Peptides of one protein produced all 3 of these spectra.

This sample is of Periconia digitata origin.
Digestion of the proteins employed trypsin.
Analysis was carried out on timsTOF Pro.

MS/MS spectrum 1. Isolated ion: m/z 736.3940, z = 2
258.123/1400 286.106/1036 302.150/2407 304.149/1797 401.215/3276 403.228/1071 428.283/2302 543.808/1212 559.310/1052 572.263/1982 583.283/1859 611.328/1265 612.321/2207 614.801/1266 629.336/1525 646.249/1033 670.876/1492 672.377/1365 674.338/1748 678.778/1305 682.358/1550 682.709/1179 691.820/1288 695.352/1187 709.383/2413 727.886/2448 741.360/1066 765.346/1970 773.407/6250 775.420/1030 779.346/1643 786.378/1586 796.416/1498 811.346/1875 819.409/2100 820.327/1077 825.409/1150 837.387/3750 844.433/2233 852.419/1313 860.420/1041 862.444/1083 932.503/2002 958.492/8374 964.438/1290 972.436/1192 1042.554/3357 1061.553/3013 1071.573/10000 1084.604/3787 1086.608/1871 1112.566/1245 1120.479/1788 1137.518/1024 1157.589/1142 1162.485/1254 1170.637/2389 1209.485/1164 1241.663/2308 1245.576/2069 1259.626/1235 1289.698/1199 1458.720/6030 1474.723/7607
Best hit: MVAVLNAVDALAER (prob. 99%)
Ion assignments: y5 = 559.310, y6 = 674.338, y7 = 773.407, y8 = 844.433, y9 = 958.492, y10 = 1071.573, y11 = 1170.637, y12 = 1241.663, y13++ = 670.876, b3 = 302.150, b4 = 401.215, b6-NH3 = 611.328, b7-NH3 = 682.358, precursor-NH3++ = 727.886

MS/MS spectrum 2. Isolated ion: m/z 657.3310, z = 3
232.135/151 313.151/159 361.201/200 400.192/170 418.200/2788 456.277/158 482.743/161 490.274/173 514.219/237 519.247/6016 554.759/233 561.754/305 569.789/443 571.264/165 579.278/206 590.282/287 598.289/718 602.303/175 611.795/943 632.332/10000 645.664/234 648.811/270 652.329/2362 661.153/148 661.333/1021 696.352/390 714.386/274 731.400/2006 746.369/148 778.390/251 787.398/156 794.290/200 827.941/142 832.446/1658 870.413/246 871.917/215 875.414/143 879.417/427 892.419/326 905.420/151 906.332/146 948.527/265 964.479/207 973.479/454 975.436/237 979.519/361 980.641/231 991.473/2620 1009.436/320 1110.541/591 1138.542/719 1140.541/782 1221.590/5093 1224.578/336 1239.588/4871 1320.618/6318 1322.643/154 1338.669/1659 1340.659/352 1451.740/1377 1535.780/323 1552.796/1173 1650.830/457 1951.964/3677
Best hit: VLNDHPDTVFTVITGEGR (prob. 99%)
Ion assignments: y2 = 232.135, y4 = 418.200, y5 = 519.247, y6 = 632.332, y7 = 731.400, y8 = 832.446, y9 = 979.519, y13++ = 696.352, y16++ = 879.417, b5 = 579.278, b8 = 892.419, b9 = 991.473, b10 = 1138.542, b11 = 1239.588, b12 = 1338.669, b13 = 1451.740, b14 = 1552.796, y4-H2O = 400.192, y16-H2O++ = 870.413, b9-H2O = 973.479, b11-H2O = 1221.590, b11-NH3++ = 611.795, b14-NH3 = 1535.780, a10 = 1110.541

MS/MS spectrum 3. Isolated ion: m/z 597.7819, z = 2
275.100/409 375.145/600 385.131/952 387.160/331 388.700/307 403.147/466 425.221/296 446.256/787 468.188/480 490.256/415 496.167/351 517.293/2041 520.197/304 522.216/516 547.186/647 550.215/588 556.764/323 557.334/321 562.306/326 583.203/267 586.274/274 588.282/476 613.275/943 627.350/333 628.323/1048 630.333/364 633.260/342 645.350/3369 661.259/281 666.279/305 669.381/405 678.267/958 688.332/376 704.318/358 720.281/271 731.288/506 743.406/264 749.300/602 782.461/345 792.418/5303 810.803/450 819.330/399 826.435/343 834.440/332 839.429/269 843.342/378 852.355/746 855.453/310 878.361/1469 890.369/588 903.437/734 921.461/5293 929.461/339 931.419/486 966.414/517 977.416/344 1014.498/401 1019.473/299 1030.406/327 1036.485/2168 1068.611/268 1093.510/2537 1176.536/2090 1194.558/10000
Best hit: TGDEFQAEVAK (prob. 99%)
Ion assignments: y4 = 446.256, y5 = 517.293, y6 = 645.350, y7 = 792.418, y8 = 921.461, y9 = 1036.485, y10 = 1093.510, b4 = 403.147, b5 = 550.215, b6 = 678.267, b7 = 749.300, b9 = 977.416, y6-H2O = 627.350, y6-NH3 = 628.323, y8-H2O = 903.437, y9-NH3 = 1019.473, b4-H2O = 385.131, b7-H2O = 731.288, a4 = 375.145, a5 = 522.216, precursor = 1194.558, int. DEFQ = 520.197

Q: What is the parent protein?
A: Peroxisomal d3,d2-enoyl-CoA isomerase (PDIGIT_LOCUS8758, A0A9W4XL72).

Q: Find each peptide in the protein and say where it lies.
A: VLNDHPDTVFTVITGEGR (42-59), TGDEFQAEVAK (198-208), MVAVLNAVDALAER (238-251).

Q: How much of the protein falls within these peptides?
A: 15% coverage, from 43 of 278 residues.